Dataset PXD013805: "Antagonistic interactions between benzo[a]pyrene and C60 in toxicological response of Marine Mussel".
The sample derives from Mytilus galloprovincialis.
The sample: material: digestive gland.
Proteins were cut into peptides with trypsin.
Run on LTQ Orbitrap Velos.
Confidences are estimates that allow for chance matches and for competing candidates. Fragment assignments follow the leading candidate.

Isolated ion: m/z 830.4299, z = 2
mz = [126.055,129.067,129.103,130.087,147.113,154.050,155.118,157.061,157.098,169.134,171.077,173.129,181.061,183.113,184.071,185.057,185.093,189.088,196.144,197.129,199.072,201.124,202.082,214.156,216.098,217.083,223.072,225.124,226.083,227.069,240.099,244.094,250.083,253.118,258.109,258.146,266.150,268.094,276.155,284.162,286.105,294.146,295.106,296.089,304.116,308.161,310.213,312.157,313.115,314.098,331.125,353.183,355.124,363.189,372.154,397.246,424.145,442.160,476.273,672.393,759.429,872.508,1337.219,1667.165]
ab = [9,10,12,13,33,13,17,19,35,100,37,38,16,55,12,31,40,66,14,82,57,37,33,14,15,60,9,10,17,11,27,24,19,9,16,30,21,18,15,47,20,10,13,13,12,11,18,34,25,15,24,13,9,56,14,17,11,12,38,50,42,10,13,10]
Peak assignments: 147.113 -> y1, 276.155 -> y2, 363.189 -> y3, 476.273 -> y4, 672.393 -> y6, 759.429 -> y7, 872.508 -> y8, 201.124 -> b2, 129.103 -> y1-H2O, 130.087 -> y1-NH3, 258.146 -> y2-H2O, 183.113 -> b2-H2O, 312.157 -> b3-H2O, 173.129 -> a2, 266.150 -> int SPV-H2O, 284.162 -> int SPV, 286.105 -> int SES-H2O, 304.116 -> int SES, 310.213 -> int PVL, 313.115 -> int ESN-H2O, 331.125 -> int ESN, 372.154 -> int NEQ, 397.246 -> int ISPV
Peptide: LSESNEQISPVLSEK - firm, 99%
Modified residues: none
Elemental formula: C70H118N18O28
Monoisotopic mass: 1658.8363 Da
Precursor error: +5.4 ppm
Share of listed intensity explained: 41%
Backbone bonds with an ion: 8 of 14
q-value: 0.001
Species: Mytilus galloprovincialis
Neutral mass: 1658.845 Da
Order not shown by the fragments: L1-S2, E3-Q7, P10-V11